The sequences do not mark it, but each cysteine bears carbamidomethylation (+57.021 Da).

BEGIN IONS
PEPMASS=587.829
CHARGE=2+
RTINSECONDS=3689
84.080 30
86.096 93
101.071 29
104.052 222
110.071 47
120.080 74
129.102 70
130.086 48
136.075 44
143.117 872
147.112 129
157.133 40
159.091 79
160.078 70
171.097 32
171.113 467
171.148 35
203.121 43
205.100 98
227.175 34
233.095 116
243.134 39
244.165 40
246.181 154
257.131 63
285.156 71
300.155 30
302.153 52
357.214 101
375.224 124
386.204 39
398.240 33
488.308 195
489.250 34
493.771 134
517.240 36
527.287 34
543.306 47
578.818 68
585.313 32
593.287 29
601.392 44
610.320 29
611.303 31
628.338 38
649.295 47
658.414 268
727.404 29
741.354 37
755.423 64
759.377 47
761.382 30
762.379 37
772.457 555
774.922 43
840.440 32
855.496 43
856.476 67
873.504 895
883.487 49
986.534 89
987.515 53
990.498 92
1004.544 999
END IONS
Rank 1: AVMTNGLLEVK
Estimated probability: 0.99
Next best: none found
Modified residues: none; Monoisotopic mass: 1173.6427 Da; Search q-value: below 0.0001; Order not shown by the fragments: A1-V2
Explained peaks: imm(K-NH3) at 84.08; imm(L/I) at 86.10; imm(M) at 104.05; y1-H2O at 129.10; y1-NH3 at 130.09; a2 at 143.12; y1 at 147.11; b2 at 171.11; internal MT-CO at 205.10; internal LL at 227.18; internal MT at 233.10; internal LE at 243.13; y2 at 246.18; internal NGL at 285.16; b3 at 302.15; y3-H2O at 357.21; y3 at 375.22; internal TNGL at 386.20; internal NGLL at 398.24; y4 at 488.31; a5 at 489.25; y9-H2O^2 at 493.77; b5 at 517.24; y10-H2O^2 at 543.31; prec-H2O^2 at 578.82; y5 at 601.39; y6 at 658.41; y7-NH3 at 755.42; y7 at 772.46; y8-H2O at 855.50; y8-NH3 at 856.48; y8 at 873.50; y9-H2O at 986.53; y9-NH3 at 987.52; y9 at 1004.54

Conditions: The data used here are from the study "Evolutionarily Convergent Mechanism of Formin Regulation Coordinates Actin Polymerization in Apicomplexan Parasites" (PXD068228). The material is from Toxoplasma gondii ME49. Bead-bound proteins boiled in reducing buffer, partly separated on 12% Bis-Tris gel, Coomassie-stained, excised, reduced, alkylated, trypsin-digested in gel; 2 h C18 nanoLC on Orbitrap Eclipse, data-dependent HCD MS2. Conditions of this sample: strain: ME49; extract: in-gel tryptic digest. Proteins were subjected to digestion with trypsin. Measured on Orbitrap Eclipse.